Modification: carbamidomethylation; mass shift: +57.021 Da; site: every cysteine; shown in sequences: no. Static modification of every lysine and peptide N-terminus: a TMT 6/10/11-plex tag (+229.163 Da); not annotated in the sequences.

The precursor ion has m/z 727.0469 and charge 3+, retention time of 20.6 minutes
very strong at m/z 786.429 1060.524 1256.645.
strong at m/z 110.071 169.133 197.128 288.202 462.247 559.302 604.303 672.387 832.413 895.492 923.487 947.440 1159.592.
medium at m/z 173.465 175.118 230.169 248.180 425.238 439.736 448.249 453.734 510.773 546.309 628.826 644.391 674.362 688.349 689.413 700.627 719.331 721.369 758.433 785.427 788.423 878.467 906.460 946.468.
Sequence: NTNLNHPVIDLDSNDLR
Assignment confidence: 0.99
Other candidates: nothing close
Share of listed intensity explained: 91%
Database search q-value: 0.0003
Protein: lytic cellulose monooxygenase (C4-dehydrogenating) (CTHT_0003950, G0RZR9)
Position in protein: 42-58
Species: Chaetomium thermophilum
Measured neutral mass: 2178.119 Da
Matched peaks: imm H = 110.071, internal-PV-CO = 169.133, y1 = 175.118, internal-PV = 197.128, cleaved tag = 230.169, y2 = 288.202, internal-PVID = 425.238, b6-NH3(2+) = 453.734, b6(2+) = 462.247, b7(2+) = 510.773, b3 = 559.302, y5 = 604.303, y11(2+) = 628.826, a4 = 644.391, b4 = 672.387, b10(2+) = 674.362, y12-H2O(2+) = 688.349, y6 = 719.331, precursor-NH3(3+) = 721.369, a5 = 758.433, b5 = 786.429, b12(2+) = 788.423, y7 = 832.413, a6 = 895.492, b6-NH3 = 906.460, b6 = 923.487, b15(2+) = 946.468, y8 = 947.440, y9 = 1060.524, y10 = 1159.592, y11 = 1256.645

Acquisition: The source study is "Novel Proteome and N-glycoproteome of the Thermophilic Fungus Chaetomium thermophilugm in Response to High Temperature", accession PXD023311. The sample derives from Thermochaetoides thermophila. Sample details: strain: CGMCC 3.17990; material: mycelium; medium: CCM medium; time: 3 days growth; temperature: 30, 50 and 55 °C mixed in one TMT set; fraction: 11. The peptides result from digestion with trypsin. Which instrument and fragmentation? Q Exactive Plus and HCD.